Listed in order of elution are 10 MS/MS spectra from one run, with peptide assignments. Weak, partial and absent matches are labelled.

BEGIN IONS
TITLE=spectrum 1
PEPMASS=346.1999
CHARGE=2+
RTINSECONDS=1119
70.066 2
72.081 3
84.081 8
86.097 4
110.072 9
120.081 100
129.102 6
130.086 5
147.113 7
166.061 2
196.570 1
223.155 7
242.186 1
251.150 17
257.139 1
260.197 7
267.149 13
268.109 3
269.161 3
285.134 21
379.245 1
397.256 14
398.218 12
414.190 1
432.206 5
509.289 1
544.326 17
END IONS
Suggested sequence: unassigned

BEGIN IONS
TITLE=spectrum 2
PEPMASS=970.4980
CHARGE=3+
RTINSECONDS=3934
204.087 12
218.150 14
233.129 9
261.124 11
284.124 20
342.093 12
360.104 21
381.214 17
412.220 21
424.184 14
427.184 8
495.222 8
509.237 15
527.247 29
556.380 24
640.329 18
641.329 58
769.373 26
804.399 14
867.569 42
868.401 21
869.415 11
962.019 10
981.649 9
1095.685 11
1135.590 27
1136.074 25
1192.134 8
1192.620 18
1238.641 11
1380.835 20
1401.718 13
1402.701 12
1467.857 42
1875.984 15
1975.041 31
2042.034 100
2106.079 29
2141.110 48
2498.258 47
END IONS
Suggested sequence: no peptide assigned

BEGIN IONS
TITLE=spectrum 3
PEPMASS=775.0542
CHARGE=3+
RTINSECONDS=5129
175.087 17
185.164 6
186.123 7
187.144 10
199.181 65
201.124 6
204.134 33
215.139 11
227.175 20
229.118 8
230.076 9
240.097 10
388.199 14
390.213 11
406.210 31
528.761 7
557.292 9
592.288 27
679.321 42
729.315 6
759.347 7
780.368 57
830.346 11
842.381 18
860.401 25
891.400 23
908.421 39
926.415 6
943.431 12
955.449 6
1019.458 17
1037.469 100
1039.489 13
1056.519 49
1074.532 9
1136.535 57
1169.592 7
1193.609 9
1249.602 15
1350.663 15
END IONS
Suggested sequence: not identified

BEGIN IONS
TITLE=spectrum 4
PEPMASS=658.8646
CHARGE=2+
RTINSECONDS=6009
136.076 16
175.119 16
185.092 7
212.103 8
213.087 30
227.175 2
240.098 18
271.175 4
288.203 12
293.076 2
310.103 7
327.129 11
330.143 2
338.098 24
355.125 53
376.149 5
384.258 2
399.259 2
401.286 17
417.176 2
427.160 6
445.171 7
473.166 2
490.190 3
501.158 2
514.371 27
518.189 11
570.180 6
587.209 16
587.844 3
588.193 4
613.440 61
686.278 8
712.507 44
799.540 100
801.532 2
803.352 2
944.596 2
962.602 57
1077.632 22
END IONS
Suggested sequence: no reliable match

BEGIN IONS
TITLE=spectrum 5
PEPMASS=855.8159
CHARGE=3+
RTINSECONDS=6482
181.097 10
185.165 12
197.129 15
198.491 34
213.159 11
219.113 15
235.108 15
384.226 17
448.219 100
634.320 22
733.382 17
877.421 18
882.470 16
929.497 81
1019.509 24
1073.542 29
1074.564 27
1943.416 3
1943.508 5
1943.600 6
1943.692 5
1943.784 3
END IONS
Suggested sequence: unassigned

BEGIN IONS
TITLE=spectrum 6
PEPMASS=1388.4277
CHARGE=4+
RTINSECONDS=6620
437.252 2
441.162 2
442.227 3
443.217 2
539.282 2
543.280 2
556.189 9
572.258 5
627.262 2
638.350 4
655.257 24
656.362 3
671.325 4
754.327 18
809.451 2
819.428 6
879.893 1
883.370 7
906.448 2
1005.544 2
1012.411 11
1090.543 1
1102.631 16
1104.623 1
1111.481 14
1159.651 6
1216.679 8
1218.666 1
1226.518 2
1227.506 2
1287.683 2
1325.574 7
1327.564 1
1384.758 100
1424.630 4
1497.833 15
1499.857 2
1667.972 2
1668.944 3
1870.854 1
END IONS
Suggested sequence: unidentified

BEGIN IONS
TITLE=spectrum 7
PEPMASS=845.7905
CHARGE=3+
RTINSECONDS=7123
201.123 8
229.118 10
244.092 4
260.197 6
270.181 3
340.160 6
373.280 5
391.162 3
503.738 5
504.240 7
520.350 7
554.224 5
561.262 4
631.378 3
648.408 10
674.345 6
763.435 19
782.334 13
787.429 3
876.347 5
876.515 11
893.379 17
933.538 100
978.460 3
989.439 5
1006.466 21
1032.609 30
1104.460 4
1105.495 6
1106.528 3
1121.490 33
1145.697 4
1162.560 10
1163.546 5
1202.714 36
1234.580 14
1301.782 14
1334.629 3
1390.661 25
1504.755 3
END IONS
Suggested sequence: none found

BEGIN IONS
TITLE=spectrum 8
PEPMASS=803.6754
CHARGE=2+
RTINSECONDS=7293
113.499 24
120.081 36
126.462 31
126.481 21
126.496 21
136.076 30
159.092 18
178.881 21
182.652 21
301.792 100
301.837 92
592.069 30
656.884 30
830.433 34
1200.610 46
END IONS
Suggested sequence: none found

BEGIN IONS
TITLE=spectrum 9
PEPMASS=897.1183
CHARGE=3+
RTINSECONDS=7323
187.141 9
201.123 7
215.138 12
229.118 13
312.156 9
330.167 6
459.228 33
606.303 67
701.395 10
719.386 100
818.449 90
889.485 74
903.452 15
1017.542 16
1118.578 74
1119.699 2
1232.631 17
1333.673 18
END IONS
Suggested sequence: no reliable match

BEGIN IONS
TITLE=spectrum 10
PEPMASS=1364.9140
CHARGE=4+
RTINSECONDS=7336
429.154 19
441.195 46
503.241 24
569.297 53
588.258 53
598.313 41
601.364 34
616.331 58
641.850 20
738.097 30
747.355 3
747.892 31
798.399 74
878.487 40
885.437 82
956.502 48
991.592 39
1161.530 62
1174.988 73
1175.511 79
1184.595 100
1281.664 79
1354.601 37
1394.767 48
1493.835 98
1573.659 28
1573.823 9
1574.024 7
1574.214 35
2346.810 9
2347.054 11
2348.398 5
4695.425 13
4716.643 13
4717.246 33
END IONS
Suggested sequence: unassigned

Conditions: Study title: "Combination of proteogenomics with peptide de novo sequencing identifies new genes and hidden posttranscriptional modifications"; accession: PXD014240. The sample under study is from Sordaria macrospora. The sample: strain: R19027 (wild type); genotype: wild type; genome: PRJNA391581; material: mycelium; time: 7 days; medium: BMM liquid medium; method: trypsin digestion, pH 8. The digesting enzyme was trypsin.